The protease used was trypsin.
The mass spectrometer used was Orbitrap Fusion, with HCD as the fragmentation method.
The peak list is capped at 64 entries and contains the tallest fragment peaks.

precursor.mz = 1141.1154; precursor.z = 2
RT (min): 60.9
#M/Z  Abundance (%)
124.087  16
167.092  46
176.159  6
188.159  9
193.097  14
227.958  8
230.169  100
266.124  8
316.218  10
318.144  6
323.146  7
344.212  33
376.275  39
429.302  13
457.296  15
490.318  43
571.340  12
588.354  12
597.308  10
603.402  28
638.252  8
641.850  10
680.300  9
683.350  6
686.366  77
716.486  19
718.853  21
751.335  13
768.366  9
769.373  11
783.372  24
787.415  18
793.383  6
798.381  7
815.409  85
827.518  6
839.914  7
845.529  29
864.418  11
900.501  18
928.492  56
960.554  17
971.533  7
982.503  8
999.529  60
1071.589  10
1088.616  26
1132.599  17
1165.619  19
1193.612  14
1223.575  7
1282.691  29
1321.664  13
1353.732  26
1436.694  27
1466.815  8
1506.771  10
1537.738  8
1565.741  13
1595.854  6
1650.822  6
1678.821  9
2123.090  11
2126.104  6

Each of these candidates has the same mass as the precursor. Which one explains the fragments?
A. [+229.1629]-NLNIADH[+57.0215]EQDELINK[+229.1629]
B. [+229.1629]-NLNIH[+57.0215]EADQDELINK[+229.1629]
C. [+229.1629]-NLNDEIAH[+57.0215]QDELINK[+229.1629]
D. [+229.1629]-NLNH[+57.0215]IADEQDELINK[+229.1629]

Answer: C ([+229.1629]-NLNDEIAH[+57.0215]QDELINK[+229.1629]). Count of matched b and y ions: 19 for A, 19 for B, 28 for C and 19 for D.

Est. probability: 90%
Ion assignments:
mz,ion
230.169,tag ion
266.124,int. AH[+57.0215]
316.218,a1
323.146,int. H[+57.0215]Q
344.212,b1
376.275,y1
429.302,a2
457.296,b2
490.318,y2
571.340,b3
597.308,b8 2+
603.402,y3
641.850,y8 2+
686.366,b4
716.486,y4
718.853,b10 2+
783.372,b11 2+
787.415,a5
798.381,b5-NH3
815.409,b5
827.518,y5-H2O
839.914,b12 2+
845.529,y5
900.501,a6
928.492,b6
960.554,y6
971.533,a7
982.503,b7-NH3
999.529,b7
1071.589,y7-NH3
1088.616,y7
1132.599,p-NH3 2+
1165.619,a8
1193.612,b8
1282.691,y8
1321.664,b9
1353.732,y9
1436.694,b10
1466.815,y10
1537.738,a11
1565.741,b11
1595.854,y11
1650.822,a12
1678.821,b12